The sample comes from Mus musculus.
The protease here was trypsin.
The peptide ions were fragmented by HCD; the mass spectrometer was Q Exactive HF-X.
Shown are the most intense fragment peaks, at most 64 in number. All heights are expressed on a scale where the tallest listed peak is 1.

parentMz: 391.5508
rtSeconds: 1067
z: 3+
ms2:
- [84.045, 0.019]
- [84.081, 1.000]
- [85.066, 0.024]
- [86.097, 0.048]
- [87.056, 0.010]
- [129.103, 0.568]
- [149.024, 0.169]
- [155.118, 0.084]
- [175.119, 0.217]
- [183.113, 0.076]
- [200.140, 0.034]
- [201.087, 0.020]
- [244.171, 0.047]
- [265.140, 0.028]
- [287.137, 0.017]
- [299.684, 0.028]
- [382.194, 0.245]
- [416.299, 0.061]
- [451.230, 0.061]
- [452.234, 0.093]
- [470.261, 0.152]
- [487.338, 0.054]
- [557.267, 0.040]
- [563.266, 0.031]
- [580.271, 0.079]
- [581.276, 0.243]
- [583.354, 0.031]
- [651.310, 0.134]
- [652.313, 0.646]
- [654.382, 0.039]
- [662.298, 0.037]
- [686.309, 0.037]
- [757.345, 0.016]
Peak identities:
- y1 +R, 175.119
- y3 +LK, 416.299
- y4 +A, 487.338
- y4 2+, 244.171
- b2 +AE, 201.087
- b5 +REA, 557.267
- b6 +E, 686.309
- b7 +A, 757.345
- y3-NH3 2+, 200.140
- y5-H2O 2+, 299.684
- E-H2O immonium, 84.045
- K-NH3 immonium, 84.081
- L/I immonium, 86.097
Rank 1: AEREAEALKR (very likely)
Molecular formula: C48H85N17O17; Precursor error: -0.3 ppm; Explained intensity: 37%; Cleavages seen: 5 of 9; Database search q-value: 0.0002; Observed mass: 1171.631 Da